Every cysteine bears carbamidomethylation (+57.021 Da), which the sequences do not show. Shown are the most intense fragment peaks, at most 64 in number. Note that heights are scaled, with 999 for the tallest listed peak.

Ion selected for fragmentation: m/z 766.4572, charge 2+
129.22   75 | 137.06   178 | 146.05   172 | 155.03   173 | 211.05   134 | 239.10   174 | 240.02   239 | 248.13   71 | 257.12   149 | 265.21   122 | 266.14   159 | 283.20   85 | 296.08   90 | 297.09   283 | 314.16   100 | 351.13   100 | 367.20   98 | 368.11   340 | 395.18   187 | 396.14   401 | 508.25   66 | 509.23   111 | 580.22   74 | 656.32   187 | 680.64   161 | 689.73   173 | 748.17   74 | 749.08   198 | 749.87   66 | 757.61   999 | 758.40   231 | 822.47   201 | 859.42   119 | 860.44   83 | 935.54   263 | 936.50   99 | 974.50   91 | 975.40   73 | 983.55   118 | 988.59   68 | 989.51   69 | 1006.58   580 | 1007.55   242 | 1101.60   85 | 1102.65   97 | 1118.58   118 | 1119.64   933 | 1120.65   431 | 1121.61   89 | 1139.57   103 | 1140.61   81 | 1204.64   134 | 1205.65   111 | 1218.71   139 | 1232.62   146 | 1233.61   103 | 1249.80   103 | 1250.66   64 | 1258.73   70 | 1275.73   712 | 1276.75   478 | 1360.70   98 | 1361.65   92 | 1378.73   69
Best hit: QQGVLALR(+10.01)PYLQK(+8.01) - 0.99
PTMs: a heavy SILAC label on R8 and a heavy SILAC label on K13
Molecular formula: C57[13C]12H116N14[15N]6O18
Calculated mass: 1530.9001 Da
Mass error: -0.2 ppm
Bond coverage: 9 of 12
Species: Homo sapiens
Stretches of unproven order: P9-L11
Fragment matches:
129.22   75 <?> | 137.06   178 <y1-H2O> | 146.05   172 <?> | 155.03   173 <y1> | 211.05   134 <?> | 239.10   174 <b2-H2O> | 240.02   239 <b2-NH3> | 248.13   71 <?> | 257.12   149 <b2> | 265.21   122 <y2-H2O> | 266.14   159 <y2-NH3> | 283.20   85 <y2> | 296.08   90 <b3-H2O> | 297.09   283 <b3-NH3> | 314.16   100 <b3> | 351.13   100 <?> | 367.20   98 <?> | 368.11   340 <?> | 395.18   187 <b4-H2O> | 396.14   401 <y3 or b4-NH3> | 508.25   66 <b5-H2O> | 509.23   111 <b5-NH3> | 580.22   74 <b6-NH3> | 656.32   187 <y5> | 680.64   161 <?> | 689.73   173 <?> | 748.17   74 <?> | 749.08   198 <?> | 749.87   66 <?> | 757.61   999 <precursor-H2O++> | 758.40   231 <?> | 822.47   201 <y6> | 859.42   119 <b8-NH3> | 860.44   83 <b8-NH3 M+1> | 935.54   263 <y7> | 936.50   99 <y7 M+1> | 974.50   91 <?> | 975.40   73 <?> | 983.55   118 <?> | 988.59   68 <y8-H2O> | 989.51   69 <y8-NH3> | 1006.58   580 <y8> | 1007.55   242 <y8 M+1> | 1101.60   85 <y9-H2O> | 1102.65   97 <y9-NH3> | 1118.58   118 <b10-H2O> | 1119.64   933 <y9> | 1120.65   431 <y9 M+1> | 1121.61   89 <?> | 1139.57   103 <?> | 1140.61   81 <?> | 1204.64   134 <?> | 1205.65   111 <?> | 1218.71   139 <y10> | 1232.62   146 <b11-NH3> | 1233.61   103 <b11-NH3 M+1> | 1249.80   103 <b11> | 1250.66   64 <b11 M+1> | 1258.73   70 <y11-NH3> | 1275.73   712 <y11> | 1276.75   478 <y11 M+1> | 1360.70   98 <b12-NH3> | 1361.65   92 <b12-NH3 M+1> | 1378.73   69 <?>

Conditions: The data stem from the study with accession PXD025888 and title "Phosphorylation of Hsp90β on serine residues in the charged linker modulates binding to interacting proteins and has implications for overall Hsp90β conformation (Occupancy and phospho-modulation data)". Derived from Homo sapiens. Acquired on Orbitrap Fusion. The fragment scans are low resolution (about ±0.5 m/z).